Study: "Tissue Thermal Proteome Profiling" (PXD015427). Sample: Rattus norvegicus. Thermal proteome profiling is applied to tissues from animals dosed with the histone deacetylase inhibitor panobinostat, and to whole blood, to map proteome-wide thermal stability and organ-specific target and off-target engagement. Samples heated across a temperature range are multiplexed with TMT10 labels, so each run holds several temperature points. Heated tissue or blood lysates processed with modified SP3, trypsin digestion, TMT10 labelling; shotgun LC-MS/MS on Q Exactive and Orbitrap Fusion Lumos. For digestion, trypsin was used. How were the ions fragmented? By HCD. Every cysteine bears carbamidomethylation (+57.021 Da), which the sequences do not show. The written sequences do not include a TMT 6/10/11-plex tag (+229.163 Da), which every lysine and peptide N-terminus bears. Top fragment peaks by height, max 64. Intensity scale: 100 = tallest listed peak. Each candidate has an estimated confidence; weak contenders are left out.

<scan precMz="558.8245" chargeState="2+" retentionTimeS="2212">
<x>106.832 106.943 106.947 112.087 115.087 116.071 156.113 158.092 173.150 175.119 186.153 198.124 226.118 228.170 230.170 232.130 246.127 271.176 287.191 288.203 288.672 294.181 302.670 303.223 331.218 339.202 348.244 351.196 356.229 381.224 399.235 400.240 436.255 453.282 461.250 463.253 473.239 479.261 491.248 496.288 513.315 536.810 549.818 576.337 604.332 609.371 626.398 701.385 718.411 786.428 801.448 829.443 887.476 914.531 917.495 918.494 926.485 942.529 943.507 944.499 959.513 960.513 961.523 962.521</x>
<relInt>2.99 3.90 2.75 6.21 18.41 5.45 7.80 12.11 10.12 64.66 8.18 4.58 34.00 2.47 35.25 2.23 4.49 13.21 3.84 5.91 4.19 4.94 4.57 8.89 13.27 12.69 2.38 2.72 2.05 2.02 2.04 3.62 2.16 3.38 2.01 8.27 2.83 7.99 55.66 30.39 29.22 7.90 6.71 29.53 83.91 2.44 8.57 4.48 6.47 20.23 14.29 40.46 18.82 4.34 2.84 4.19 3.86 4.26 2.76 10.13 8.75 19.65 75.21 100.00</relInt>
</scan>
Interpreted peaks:
y1 175.119
y2 288.203
y4 513.315
y5 626.398
y6 786.428
b1 331.218
b2 491.248
b3 604.332
b4 701.385
b5 829.443
b6 942.529
y1-NH3 158.092
y2-NH3 271.176
y3-NH3 399.235
y4-NH3 496.288
y5-NH3 609.371
b2-H2O 473.239
a1 303.223
a2 463.253
a3 576.337
a5 801.448
a6 914.531
parent-H2O 2+ 549.818
internal PQ-CO 198.124
internal PQ 226.118
internal LPQ 339.202
immonium R-NH3 112.087
whole tag 230.170
Possible peptides:
#1 TCLPQIR - secure, 99%
PTMs: only the fixed ones | Molecular formula: C45[13C]4H86N13[15N]O13S | Intensity explained: 60% | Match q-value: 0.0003 | Neutral mass: 1115.634 Da | Residues the ladder does not order: none